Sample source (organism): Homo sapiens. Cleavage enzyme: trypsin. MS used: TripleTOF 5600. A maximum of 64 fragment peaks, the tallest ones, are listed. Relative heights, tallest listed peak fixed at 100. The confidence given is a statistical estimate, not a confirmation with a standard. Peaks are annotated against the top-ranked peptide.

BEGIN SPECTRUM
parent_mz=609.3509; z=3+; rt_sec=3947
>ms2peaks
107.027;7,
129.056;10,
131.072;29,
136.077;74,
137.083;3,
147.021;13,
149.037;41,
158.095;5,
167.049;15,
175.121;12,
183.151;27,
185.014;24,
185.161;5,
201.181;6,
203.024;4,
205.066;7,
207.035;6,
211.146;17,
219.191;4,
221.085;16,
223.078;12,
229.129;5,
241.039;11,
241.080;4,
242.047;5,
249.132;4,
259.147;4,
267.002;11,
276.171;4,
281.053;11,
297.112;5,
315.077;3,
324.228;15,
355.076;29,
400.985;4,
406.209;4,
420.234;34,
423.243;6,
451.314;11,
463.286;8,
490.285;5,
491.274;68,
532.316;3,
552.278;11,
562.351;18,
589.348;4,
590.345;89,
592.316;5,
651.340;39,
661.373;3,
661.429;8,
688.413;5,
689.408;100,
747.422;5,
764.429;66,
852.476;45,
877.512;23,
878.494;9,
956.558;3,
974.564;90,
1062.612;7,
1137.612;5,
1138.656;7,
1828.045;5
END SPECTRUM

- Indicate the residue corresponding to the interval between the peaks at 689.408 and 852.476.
  It works out to 163.068, which fits tyrosine (Y) (residue mass 163.063).

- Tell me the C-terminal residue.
  Arginine (R).

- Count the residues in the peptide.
  13 residues.

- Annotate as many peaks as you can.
  175.12: y1, 276.17: y2, 423.24: y3, 552.28: y4, 651.34: y5, 764.43: y6, 877.51: y7, 974.56: y8, 1137.61: y9, 420.23: b1, 491.27: b2, 590.35: b3, 689.41: b4, 852.48: b5, 1062.61: b7, 158.10: y1-NH3, 406.21: y3-NH3, 956.56: y8-H2O, 463.29: a2, 562.35: a3, 324.23: int PIL, 136.08: immonium Y

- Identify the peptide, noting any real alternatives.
  (itraq8)-DAVVYPILVEFTR
Conf.: very high, 99%
Could also be: none in contention

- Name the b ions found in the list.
  b1, b2, b3, b4, b5 and b7.

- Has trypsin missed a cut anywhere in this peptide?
  No missed cleavages.

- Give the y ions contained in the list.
  y1, y2, y3, y4, y5, y6, y7, y8 and y9.